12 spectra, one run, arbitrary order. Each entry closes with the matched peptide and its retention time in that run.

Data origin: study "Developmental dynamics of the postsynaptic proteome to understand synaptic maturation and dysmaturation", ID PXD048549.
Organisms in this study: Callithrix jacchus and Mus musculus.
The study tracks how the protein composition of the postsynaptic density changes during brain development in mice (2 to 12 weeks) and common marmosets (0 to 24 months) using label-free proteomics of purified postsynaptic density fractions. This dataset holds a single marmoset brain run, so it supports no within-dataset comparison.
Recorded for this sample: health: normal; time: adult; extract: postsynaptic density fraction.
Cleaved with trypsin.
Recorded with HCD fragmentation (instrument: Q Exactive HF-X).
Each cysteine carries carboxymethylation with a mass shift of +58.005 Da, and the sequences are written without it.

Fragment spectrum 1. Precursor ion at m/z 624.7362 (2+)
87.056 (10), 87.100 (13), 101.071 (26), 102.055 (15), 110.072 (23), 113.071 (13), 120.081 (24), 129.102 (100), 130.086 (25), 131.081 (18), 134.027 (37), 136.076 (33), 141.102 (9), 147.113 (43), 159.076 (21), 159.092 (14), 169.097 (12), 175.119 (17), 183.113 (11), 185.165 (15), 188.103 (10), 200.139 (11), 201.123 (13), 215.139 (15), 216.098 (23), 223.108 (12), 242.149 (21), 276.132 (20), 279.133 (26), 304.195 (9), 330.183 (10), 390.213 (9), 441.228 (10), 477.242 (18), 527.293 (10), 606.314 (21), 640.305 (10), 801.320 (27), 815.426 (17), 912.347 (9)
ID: GTCQCYSGWK [very high, 99%]
Peak assignments:
87.056 10 ?
87.100 13 ?
101.071 26 Q immonium
102.055 15 ?
110.072 23 ?
113.071 13 ?
120.081 24 ?
129.102 100 y1-H2O
130.086 25 y1-NH3
131.081 18 a2
134.027 37 ?
136.076 33 Y immonium
141.102 9 ?
147.113 43 y1
159.076 21 b2
159.092 14 W immonium
169.097 12 ?
175.119 17 ?
183.113 11 ?
185.165 15 ?
188.103 10 ?
200.139 11 ?
201.123 13 ?
215.139 15 ?
216.098 23 ?
223.108 12 ?
242.149 21 ?
276.132 20 ?
279.133 26 ?
304.195 9 ?
330.183 10 ?
390.213 9 y3
441.228 10 ?
477.242 18 y4
527.293 10 ?
606.314 21 ?
640.305 10 y5
801.320 27 y6
815.426 17 ?
912.347 9 y7-NH3
RT: 150.5 min

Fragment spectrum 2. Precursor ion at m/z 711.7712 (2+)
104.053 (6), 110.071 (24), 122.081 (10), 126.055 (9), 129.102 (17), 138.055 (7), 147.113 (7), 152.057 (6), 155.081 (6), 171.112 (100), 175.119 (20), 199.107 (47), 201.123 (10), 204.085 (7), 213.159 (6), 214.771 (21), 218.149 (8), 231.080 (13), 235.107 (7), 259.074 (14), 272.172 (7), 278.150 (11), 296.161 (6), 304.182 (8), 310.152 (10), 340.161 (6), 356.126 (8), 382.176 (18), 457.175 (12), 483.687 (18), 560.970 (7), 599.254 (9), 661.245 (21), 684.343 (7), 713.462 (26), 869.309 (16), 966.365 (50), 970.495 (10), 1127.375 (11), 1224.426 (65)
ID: TPPCPPSCSCTR [very high, 99%]
Peak assignments:
104.053 6 ?
110.071 24 ?
122.081 10 ?
126.055 9 ?
129.102 17 ?
138.055 7 ?
147.113 7 ?
152.057 6 ?
155.081 6 ?
171.112 100 a2
175.119 20 y1
199.107 47 b2
201.123 10 ?
204.085 7 ?
213.159 6 ?
214.771 21 ?
218.149 8 ?
231.080 13 internal PC-CO
235.107 7 ?
259.074 14 internal PC
272.172 7 ?
278.150 11 b3-H2O
296.161 6 b3
304.182 8 ?
310.152 10 ?
340.161 6 ?
356.126 8 internal PPC
382.176 18 ?
457.175 12 b4
483.687 18 y8++
560.970 7 ?
599.254 9 ?
661.245 21 y11++
684.343 7 ?
713.462 26 ?
869.309 16 y7
966.365 50 y8
970.495 10 ?
1127.375 11 y9
1224.426 65 y10
RT: 104.2 min

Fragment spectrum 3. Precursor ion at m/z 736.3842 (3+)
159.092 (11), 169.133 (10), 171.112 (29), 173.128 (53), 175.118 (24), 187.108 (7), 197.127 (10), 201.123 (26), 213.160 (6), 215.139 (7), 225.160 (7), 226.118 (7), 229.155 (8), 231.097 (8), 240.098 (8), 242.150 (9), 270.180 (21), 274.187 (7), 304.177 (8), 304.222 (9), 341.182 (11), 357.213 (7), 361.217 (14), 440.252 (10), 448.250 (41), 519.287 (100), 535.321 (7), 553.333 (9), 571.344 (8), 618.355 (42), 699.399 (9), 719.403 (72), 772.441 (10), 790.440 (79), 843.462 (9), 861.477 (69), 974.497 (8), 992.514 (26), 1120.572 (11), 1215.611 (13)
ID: GLVSTLQSATEQMAATVASSVR [very high, 99%]
Peak assignments:
159.092 11 ?
169.133 10 ?
171.112 29 b2
173.128 53 internal TV-CO
175.118 24 y1
187.108 7 internal VS
197.127 10 internal TL-H2O
201.123 26 internal TV
213.160 6 internal LV
215.139 7 internal TL
225.160 7 ?
226.118 7 ?
229.155 8 ?
231.097 8 internal TE
240.098 8 ?
242.150 9 internal LQ
270.180 21 b3
274.187 7 y2
304.177 8 ?
304.222 9 ?
341.182 11 ?
357.213 7 b4
361.217 14 y3
440.252 10 b5-H2O
448.250 41 y4
519.287 100 y5
535.321 7 ?
553.333 9 b6-H2O
571.344 8 b6
618.355 42 y6
699.399 9 b7
719.403 72 y7
772.441 10 ?
790.440 79 y8
843.462 9 y9-H2O
861.477 69 y9
974.497 8 y10-H2O
992.514 26 y10
1120.572 11 y11
1215.611 13 b12
RT: 227.1 min

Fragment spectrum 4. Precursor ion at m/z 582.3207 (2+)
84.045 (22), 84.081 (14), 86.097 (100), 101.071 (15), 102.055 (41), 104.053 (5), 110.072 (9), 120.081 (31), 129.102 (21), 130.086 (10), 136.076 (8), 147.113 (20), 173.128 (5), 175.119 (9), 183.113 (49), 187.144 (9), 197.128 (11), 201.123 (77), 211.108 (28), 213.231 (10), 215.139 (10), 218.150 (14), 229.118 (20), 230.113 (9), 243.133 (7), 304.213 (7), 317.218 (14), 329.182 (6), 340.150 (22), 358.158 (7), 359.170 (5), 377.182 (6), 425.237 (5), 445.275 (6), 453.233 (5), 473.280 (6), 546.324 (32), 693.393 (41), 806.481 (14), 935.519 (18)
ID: EVELFTQVAK [very high, 99%]
Peak assignments:
84.045 22 E-H2O immonium
84.081 14 K-NH3 immonium
86.097 100 L/I immonium
101.071 15 Q immonium
102.055 41 a1
104.053 5 ?
110.072 9 ?
120.081 31 F immonium
129.102 21 y1-H2O
130.086 10 y1-NH3
136.076 8 ?
147.113 20 y1
173.128 5 ?
175.119 9 ?
183.113 49 ?
187.144 9 ?
197.128 11 ?
201.123 77 a2
211.108 28 b2-H2O
213.231 10 ?
215.139 10 internal EL-CO
218.150 14 y2
229.118 20 b2
230.113 9 internal TQ
243.133 7 internal EL
304.213 7 ?
317.218 14 y3
329.182 6 internal TQV
340.150 22 b3-H2O
358.158 7 b3
359.170 5 internal FTQ-H2O
377.182 6 internal FTQ
425.237 5 ?
445.275 6 y4
453.233 5 b4-H2O
473.280 6 ?
546.324 32 y5
693.393 41 y6
806.481 14 y7
935.519 18 y8
RT: 188.5 min

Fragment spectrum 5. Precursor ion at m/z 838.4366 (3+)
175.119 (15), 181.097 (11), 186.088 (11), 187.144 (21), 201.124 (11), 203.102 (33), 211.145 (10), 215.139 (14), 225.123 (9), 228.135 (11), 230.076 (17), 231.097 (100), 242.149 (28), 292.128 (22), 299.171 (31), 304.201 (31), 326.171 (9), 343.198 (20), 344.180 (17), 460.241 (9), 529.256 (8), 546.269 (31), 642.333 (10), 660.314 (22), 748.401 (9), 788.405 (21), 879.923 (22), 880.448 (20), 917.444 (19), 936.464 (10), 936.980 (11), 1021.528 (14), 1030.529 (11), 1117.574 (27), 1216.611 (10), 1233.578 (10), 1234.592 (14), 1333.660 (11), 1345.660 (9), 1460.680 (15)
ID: TELQGLIGQLDEVSLEKNPCIR [very high, 99%]
Peak assignments:
175.119 15 y1
181.097 11 ?
186.088 11 internal QG
187.144 21 ?
201.124 11 internal SL
203.102 33 a2
211.145 10 ?
215.139 14 ?
225.123 9 ?
228.135 11 ?
230.076 17 ?
231.097 100 b2
242.149 28 internal LQ
292.128 22 ?
299.171 31 internal LQG
304.201 31 ?
326.171 9 b3-H2O
343.198 20 ?
344.180 17 b3
460.241 9 ?
529.256 8 b5
546.269 31 y4
642.333 10 b6
660.314 22 y5
748.401 9 ?
788.405 21 y6
879.923 22 y15++
880.448 20 ?
917.444 19 y7
936.464 10 y16++
936.980 11 ?
1021.528 14 y18++
1030.529 11 y8
1117.574 27 y9
1216.611 10 y10
1233.578 10 ?
1234.592 14 ?
1333.660 11 ?
1345.660 9 y11
1460.680 15 y12
RT: 223.7 min

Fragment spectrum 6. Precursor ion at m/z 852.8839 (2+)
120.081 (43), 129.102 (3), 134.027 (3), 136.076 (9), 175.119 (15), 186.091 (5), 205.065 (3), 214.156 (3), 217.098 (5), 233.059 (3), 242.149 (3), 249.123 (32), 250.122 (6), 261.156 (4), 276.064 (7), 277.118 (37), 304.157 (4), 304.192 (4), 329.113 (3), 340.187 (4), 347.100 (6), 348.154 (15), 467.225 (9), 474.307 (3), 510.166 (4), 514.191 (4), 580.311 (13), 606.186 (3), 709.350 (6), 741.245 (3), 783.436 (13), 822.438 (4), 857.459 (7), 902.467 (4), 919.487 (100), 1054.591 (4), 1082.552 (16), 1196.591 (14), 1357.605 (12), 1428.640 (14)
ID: FEACNYPLELYER [very high, 99%]
Peak assignments:
120.081 43 F immonium
129.102 3 ?
134.027 3 ?
136.076 9 Y immonium
175.119 15 y1
186.091 5 ?
205.065 3 internal AC-CO
214.156 3 ?
217.098 5 ?
233.059 3 internal AC
242.149 3 ?
249.123 32 a2
250.122 6 ?
261.156 4 ?
276.064 7 internal CN
277.118 37 b2
304.157 4 y2
304.192 4 ?
329.113 3 ?
340.187 4 internal PLE
347.100 6 internal ACN
348.154 15 b3
467.225 9 y3
474.307 3 ?
510.166 4 internal ACNY
514.191 4 ?
580.311 13 y4
606.186 3 b5-NH3
709.350 6 y5
741.245 3 ?
783.436 13 ?
822.438 4 y6
857.459 7 ?
902.467 4 y7-NH3
919.487 100 y7
1054.591 4 ?
1082.552 16 y8
1196.591 14 y9
1357.605 12 y10
1428.640 14 y11
RT: 208.9 min

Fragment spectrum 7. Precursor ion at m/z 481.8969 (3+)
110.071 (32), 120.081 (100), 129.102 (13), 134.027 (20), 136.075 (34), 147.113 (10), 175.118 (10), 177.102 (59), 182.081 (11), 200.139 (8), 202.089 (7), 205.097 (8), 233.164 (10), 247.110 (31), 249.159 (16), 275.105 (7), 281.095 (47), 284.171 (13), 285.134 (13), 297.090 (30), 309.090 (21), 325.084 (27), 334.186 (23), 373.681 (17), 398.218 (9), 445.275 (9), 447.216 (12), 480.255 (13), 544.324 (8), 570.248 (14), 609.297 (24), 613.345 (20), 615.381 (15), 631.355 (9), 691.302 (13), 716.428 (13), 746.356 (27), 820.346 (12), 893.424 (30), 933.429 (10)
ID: ICYIFHETFGR [very high, 99%]
Peak assignments:
110.071 32 H immonium
120.081 100 F immonium
129.102 13 ?
134.027 20 ?
136.075 34 Y immonium
147.113 10 ?
175.118 10 y1
177.102 59 internal FG-CO
182.081 11 ?
200.139 8 ?
202.089 7 ?
205.097 8 internal FG
233.164 10 ?
247.110 31 a2
249.159 16 ?
275.105 7 b2
281.095 47 ?
284.171 13 ?
285.134 13 internal FH
297.090 30 internal CY-CO
309.090 21 ?
325.084 27 internal CY
334.186 23 ?
373.681 17 y6++
398.218 9 internal IFH
445.275 9 ?
447.216 12 y7++
480.255 13 y4
544.324 8 ?
570.248 14 ?
609.297 24 y5
613.345 20 ?
615.381 15 ?
631.355 9 ?
691.302 13 ?
716.428 13 ?
746.356 27 y6
820.346 12 ?
893.424 30 y7
933.429 10 ?
RT: 201.7 min

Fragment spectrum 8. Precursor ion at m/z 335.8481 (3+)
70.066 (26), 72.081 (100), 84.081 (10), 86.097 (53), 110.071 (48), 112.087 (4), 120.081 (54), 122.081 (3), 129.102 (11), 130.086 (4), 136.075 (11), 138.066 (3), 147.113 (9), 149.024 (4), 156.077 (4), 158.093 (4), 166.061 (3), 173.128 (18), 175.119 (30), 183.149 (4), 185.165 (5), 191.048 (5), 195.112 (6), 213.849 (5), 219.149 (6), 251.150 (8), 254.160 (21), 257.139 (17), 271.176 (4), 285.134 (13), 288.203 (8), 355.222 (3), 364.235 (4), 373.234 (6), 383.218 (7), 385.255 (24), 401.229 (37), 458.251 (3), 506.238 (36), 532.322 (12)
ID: RPFVGCLR [very high, 99%]
Peak assignments:
70.066 26 P immonium
72.081 100 V immonium
84.081 10 ?
86.097 53 L/I immonium
110.071 48 ?
112.087 4 R-NH3 immonium
120.081 54 F immonium
122.081 3 ?
129.102 11 ?
130.086 4 ?
136.075 11 ?
138.066 3 ?
147.113 9 ?
149.024 4 ?
156.077 4 ?
158.093 4 y1-NH3
166.061 3 ?
173.128 18 ?
175.119 30 y1
183.149 4 ?
185.165 5 ?
191.048 5 ?
195.112 6 ?
213.849 5 ?
219.149 6 ?
251.150 8 ?
254.160 21 b2
257.139 17 ?
271.176 4 y2-NH3
285.134 13 ?
288.203 8 y2
355.222 3 ?
364.235 4 ?
373.234 6 a3
383.218 7 b3-H2O
385.255 24 ?
401.229 37 b3
458.251 3 ?
506.238 36 y4
532.322 12 ?
RT: 131.9 min

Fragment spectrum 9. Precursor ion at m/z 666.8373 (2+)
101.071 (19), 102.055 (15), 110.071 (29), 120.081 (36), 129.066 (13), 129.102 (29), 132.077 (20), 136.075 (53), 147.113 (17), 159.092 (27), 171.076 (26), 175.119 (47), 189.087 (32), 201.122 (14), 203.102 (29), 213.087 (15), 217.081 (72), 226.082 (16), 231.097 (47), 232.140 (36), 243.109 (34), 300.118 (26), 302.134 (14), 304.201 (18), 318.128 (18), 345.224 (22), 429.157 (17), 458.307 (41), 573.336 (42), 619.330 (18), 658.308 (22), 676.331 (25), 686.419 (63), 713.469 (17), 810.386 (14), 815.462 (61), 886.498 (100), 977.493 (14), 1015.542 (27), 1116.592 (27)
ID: TDTEAELDLIGR [very high, 99%]
Peak assignments:
101.071 19 ?
102.055 15 E immonium
110.071 29 ?
120.081 36 ?
129.066 13 ?
129.102 29 ?
132.077 20 ?
136.075 53 ?
147.113 17 ?
159.092 27 ?
171.076 26 ?
175.119 47 y1
189.087 32 a2
201.122 14 ?
203.102 29 internal TE-CO
213.087 15 internal TE-H2O
217.081 72 b2
226.082 16 ?
231.097 47 internal TE
232.140 36 y2
243.109 34 ?
300.118 26 b3-H2O
302.134 14 internal TEA
304.201 18 ?
318.128 18 b3
345.224 22 y3
429.157 17 b4-H2O
458.307 41 y4
573.336 42 y5
619.330 18 ?
658.308 22 ?
676.331 25 ?
686.419 63 y6
713.469 17 ?
810.386 14 ?
815.462 61 y7
886.498 100 y8
977.493 14 ?
1015.542 27 y9
1116.592 27 y10
RT: 193.8 min

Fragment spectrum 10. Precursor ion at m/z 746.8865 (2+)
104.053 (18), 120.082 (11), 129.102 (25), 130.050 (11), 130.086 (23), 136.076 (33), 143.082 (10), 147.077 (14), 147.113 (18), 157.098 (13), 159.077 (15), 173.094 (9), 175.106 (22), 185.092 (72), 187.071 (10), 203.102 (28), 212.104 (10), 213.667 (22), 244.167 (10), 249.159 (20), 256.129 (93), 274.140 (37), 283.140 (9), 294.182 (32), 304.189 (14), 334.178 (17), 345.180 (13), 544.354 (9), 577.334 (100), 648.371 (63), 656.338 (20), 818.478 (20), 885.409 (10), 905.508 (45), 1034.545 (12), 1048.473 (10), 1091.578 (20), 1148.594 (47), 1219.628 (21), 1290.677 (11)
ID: TTAAGGESAVAPSVFK [very high, 99%]
Peak assignments:
104.053 18 ?
120.082 11 F immonium
129.102 25 y1-H2O
130.050 11 ?
130.086 23 y1-NH3
136.076 33 ?
143.082 10 internal AA
147.077 14 ?
147.113 18 y1
157.098 13 ?
159.077 15 internal SA
173.094 9 internal TA
175.106 22 a2
185.092 72 b2-H2O
187.071 10 internal GE
203.102 28 b2
212.104 10 ?
213.667 22 ?
244.167 10 ?
249.159 20 ?
256.129 93 b3-H2O
274.140 37 b3
283.140 9 ?
294.182 32 y2
304.189 14 ?
334.178 17 ?
345.180 13 b4
544.354 9 ?
577.334 100 y5
648.371 63 y6
656.338 20 ?
818.478 20 y8
885.409 10 ?
905.508 45 y9
1034.545 12 y10
1048.473 10 ?
1091.578 20 y11
1148.594 47 y12
1219.628 21 y13
1290.677 11 y14
Probably mixed in: YLGLYNDPNSNPK, 2+, precursor 747.87. Ions: y2 244.167, b3 334.178, y6 656.338, y8 885.409, y9 1048.473
RT: 169.9 min

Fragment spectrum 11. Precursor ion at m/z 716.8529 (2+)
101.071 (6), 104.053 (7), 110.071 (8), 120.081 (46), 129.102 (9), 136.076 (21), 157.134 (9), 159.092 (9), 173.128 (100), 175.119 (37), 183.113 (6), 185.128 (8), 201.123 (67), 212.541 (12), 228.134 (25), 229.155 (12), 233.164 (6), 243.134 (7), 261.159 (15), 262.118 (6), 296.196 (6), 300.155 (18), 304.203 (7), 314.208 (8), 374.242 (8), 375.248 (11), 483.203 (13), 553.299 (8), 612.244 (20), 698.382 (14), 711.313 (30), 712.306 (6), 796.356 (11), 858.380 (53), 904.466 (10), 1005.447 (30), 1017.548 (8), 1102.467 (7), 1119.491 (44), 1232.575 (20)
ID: SIINFFVECFR [very high, 99%]
Peak assignments:
101.071 6 ?
104.053 7 ?
110.071 8 ?
120.081 46 F immonium
129.102 9 ?
136.076 21 ?
157.134 9 ?
159.092 9 ?
173.128 100 a2
175.119 37 y1
183.113 6 b2-H2O
185.128 8 ?
201.123 67 b2
212.541 12 ?
228.134 25 internal IN
229.155 12 ?
233.164 6 ?
243.134 7 ?
261.159 15 ?
262.118 6 internal NF
296.196 6 b3-H2O
300.155 18 ?
304.203 7 ?
314.208 8 b3
374.242 8 ?
375.248 11 ?
483.203 13 y3
553.299 8 ?
612.244 20 y4
698.382 14 ?
711.313 30 y5
712.306 6 ?
796.356 11 ?
858.380 53 y6
904.466 10 ?
1005.447 30 y7
1017.548 8 ?
1102.467 7 y8-NH3
1119.491 44 y8
1232.575 20 y9
RT: 226.8 min

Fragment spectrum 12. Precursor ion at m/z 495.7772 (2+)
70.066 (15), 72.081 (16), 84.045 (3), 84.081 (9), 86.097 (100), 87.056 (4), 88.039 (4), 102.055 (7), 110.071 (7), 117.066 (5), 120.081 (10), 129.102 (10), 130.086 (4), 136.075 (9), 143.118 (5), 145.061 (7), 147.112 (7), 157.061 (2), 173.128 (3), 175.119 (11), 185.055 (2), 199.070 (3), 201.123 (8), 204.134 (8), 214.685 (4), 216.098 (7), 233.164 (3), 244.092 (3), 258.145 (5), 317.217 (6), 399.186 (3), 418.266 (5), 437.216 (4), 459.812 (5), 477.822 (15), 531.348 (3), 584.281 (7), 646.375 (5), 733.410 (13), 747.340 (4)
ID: SGLSDITLGK [very high, 99%]
Peak assignments:
70.066 15 ?
72.081 16 ?
84.045 3 ?
84.081 9 K-NH3 immonium
86.097 100 L/I immonium
87.056 4 ?
88.039 4 D immonium
102.055 7 ?
110.071 7 ?
117.066 5 a2
120.081 10 ?
129.102 10 y1-H2O
130.086 4 y1-NH3
136.075 9 ?
143.118 5 ?
145.061 7 b2
147.112 7 y1
157.061 2 ?
173.128 3 internal LS-CO
175.119 11 ?
185.055 2 ?
199.070 3 ?
201.123 8 internal LS
204.134 8 y2
214.685 4 ?
216.098 7 ?
233.164 3 ?
244.092 3 ?
258.145 5 b3
317.217 6 y3
399.186 3 ?
418.266 5 y4
437.216 4 ?
459.812 5 ?
477.822 15 ?
531.348 3 y5
584.281 7 ?
646.375 5 y6
733.410 13 y7
747.340 4 ?
RT: 171.7 min